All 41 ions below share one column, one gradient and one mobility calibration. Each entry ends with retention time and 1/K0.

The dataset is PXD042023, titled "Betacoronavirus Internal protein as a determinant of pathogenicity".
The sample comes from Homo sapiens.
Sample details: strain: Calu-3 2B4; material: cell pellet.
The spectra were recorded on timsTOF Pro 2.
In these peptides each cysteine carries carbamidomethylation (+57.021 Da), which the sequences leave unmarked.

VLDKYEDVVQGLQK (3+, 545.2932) RT 34.8 min; 1/K0 = 0.831
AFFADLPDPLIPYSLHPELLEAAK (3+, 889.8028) RT 54.8 min; 1/K0 = 1.017
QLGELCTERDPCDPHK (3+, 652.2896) RT 19.0 min; 1/K0 = 0.842
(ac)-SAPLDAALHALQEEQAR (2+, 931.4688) RT 50.3 min; 1/K0 = 1.166
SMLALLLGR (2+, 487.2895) RT 49.3 min; 1/K0 = 0.853
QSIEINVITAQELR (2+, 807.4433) RT 41.5 min; 1/K0 = 1.065
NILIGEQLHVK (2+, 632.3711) RT 31.6 min; 1/K0 = 0.959
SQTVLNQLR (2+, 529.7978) RT 24.7 min; 1/K0 = 0.857
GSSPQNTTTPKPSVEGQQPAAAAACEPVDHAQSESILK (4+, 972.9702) RT 30.2 min; 1/K0 = 0.989
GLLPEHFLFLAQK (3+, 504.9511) RT 46.8 min; 1/K0 = 0.780
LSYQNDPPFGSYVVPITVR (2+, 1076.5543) RT 47.6 min; 1/K0 = 1.194
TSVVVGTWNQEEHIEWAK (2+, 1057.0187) RT 38.6 min; 1/K0 = 1.266
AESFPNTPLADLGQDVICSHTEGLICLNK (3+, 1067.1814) RT 51.2 min; 1/K0 = 1.095
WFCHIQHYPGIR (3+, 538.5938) RT 28.6 min; 1/K0 = 0.833
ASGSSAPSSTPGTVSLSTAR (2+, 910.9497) RT 24.4 min; 1/K0 = 1.087
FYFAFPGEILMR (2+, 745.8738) RT 53.8 min; 1/K0 = 1.013
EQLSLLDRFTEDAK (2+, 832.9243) RT 40.7 min; 1/K0 = 1.125
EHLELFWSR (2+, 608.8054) RT 38.0 min; 1/K0 = 0.910
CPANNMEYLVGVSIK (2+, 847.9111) RT 42.1 min; 1/K0 = 1.103
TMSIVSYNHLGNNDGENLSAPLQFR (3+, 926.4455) RT 42.9 min; 1/K0 = 0.987
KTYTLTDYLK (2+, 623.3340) RT 32.6 min; 1/K0 = 0.952
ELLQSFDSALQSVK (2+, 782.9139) RT 46.2 min; 1/K0 = 1.073
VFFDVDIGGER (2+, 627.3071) RT 42.9 min; 1/K0 = 0.920
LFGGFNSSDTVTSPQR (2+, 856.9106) RT 35.2 min; 1/K0 = 1.069
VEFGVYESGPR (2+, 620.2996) RT 30.7 min; 1/K0 = 0.900
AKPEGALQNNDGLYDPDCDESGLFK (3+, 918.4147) RT 38.5 min; 1/K0 = 0.988
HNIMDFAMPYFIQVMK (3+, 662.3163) RT 54.2 min; 1/K0 = 0.942
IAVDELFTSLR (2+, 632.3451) RT 47.6 min; 1/K0 = 0.909
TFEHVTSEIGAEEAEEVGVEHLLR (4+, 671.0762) RT 43.2 min; 1/K0 = 0.926
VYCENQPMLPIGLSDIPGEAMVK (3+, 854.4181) RT 50.9 min; 1/K0 = 1.001
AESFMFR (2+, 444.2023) RT 29.6 min; 1/K0 = 0.776
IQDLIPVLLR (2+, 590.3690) RT 48.9 min; 1/K0 = 0.895
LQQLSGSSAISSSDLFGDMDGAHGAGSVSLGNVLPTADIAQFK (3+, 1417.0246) RT 52.1 min; 1/K0 = 1.260
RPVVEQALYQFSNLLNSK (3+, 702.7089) RT 50.2 min; 1/K0 = 0.875
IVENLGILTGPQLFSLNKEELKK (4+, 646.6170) RT 45.7 min; 1/K0 = 0.910
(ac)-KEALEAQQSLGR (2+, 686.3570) RT 25.1 min; 1/K0 = 0.953
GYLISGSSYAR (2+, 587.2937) RT 27.4 min; 1/K0 = 0.915
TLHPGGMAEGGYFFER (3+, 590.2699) RT 36.3 min; 1/K0 = 0.834
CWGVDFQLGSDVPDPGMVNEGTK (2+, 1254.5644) RT 48.3 min; 1/K0 = 1.292
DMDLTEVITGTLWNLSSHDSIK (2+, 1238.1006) RT 57.4 min; 1/K0 = 1.465
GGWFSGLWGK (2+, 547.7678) RT 46.7 min; 1/K0 = 0.855